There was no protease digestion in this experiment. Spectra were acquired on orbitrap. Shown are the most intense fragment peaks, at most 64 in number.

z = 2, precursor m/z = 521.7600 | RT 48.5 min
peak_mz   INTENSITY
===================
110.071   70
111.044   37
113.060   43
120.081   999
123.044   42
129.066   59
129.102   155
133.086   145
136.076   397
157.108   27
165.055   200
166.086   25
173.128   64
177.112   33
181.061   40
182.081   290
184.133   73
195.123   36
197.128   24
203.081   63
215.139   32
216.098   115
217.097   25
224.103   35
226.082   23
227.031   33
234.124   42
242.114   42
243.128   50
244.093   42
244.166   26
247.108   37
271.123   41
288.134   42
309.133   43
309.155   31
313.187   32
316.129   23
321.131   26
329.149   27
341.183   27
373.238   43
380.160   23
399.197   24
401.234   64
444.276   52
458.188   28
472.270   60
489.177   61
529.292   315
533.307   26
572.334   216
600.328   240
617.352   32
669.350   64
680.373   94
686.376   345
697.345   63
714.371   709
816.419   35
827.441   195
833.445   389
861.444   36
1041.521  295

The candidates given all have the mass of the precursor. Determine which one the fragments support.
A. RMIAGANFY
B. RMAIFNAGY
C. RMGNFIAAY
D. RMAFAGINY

A (RMIAGANFY). Totals of matched b and y ions: 8 for A, 3 for B, 2 for C and 2 for D.

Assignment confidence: 99%
Fragment annotation:
y1	182.081
y2	329.149
b3	401.234
b4	472.270
b5	529.292
b6	600.328
b7	714.371
b8	861.444
b2-NH3	271.123
b7-NH3	697.345
a3	373.238
a4	444.276
a6	572.334
a7	686.376
a8	833.445
int AG	129.066
int IAGA	313.187
imm. F	120.081
imm. Y	136.076